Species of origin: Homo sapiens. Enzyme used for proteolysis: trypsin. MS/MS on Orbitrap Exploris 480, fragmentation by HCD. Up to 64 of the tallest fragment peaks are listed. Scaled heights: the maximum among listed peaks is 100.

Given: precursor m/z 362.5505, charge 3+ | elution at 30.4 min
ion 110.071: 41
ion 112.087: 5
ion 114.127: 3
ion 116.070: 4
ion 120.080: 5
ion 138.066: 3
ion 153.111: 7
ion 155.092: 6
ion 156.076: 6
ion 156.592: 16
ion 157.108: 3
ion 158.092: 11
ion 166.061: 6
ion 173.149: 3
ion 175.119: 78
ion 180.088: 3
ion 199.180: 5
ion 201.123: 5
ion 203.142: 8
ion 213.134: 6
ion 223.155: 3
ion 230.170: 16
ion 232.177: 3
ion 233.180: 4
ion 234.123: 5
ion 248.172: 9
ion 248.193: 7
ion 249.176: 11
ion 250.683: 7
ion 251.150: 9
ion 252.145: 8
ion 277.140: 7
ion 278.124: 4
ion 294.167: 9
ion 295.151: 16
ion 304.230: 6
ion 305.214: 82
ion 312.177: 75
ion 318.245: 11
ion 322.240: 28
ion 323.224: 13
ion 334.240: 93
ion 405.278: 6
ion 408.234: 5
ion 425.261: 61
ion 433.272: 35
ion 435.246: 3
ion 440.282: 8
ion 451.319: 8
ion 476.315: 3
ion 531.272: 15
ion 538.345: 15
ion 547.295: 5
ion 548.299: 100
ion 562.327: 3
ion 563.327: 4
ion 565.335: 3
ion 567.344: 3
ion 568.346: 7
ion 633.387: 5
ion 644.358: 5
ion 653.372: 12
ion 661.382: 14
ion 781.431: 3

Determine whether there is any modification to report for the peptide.
Modified: yes (a TMTpro tag on the N-terminus).

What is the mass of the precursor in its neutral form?
Applying (m/z − 1.00728) × 3 yields 1084.630 Da.

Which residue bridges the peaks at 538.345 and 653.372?
The peaks are 115.027 apart, matching aspartate (D) with residue mass 115.027.

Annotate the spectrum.
- y1, 175.119
- y2, 312.177
- y2^2, 156.592
- y3, 425.261
- y3^2, 213.134
- y4, 538.345
- y5, 653.372
- b2, 433.272
- b3, 548.299
- b4, 661.382
- y1-H2O, 157.108
- y1-NH3, 158.092
- y2-H2O, 294.167
- y2-NH3, 295.151
- y3-NH3, 408.234
- a2, 405.278
- a4, 633.387
- int. LH-CO, 223.155
- int. LH, 251.150
- immonium H, 110.071
- immonium R-NH3, 112.087
- cleaved tag, 305.214

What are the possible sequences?
(tmtpro)-AGDILHR (98%)

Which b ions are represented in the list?
b2, b3 and b4.

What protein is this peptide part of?
Protein RRP5 homolog (PDCD11, Q14690), residues 685 to 691.

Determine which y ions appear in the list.
y1, y2, y3, y4 and y5.